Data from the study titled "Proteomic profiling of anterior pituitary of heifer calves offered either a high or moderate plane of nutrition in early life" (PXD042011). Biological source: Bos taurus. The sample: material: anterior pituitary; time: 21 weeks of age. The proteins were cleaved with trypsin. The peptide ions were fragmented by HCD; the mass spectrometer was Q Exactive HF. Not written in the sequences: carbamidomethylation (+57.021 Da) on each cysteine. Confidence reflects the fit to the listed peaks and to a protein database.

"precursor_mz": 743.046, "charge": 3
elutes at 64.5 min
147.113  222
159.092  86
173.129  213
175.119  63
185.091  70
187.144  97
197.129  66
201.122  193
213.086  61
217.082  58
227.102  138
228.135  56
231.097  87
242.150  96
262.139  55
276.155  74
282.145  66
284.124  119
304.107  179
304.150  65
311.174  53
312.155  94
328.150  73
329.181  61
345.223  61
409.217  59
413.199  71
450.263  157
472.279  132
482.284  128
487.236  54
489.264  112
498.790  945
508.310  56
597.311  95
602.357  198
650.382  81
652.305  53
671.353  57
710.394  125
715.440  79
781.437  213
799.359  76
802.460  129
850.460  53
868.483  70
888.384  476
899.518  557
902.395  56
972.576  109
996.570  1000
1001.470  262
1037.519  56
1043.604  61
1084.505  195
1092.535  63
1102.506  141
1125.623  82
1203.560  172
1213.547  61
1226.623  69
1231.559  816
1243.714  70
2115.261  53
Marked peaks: 147.113 -> y1 | 159.092 -> immonium W | 173.129 -> int. SI-28 | 185.091 -> int. PS | 201.122 -> int. SI | 213.086 -> int. TE-18 | 227.102 -> int. EP | 231.097 -> int. TE | 276.155 -> y2 | 282.145 -> int. PPS | 328.150 -> int. TEP | 329.181 -> y3-18 | 450.263 -> y9^2 | 489.264 -> y5 | 498.790 -> y10^2 | 508.310 -> int. PPSIL | 602.357 -> y6 | 715.440 -> y7 | 802.460 -> y8 | 888.384 -> b7 | 899.518 -> y9 | 996.570 -> y10 | 1001.470 -> b8 | 1084.505 -> b9-18 | 1102.506 -> b9 | 1125.623 -> y11 | 1203.560 -> a10 | 1213.547 -> b10-18 | 1231.559 -> b10
Best hit: VWSRDEDITEPPSILAAAEK, very strong, 99%
Formula: C98H155N25O34
Calculated monoisotopic mass: 2226.1168 Da
Bond coverage: 11 of 19
Protein: Glutathione S-transferase kappa (GSTK1, A0AAA9TW47)
Location: 125-144
Species: Bos taurus
Precursor neutral mass: 2226.116 Da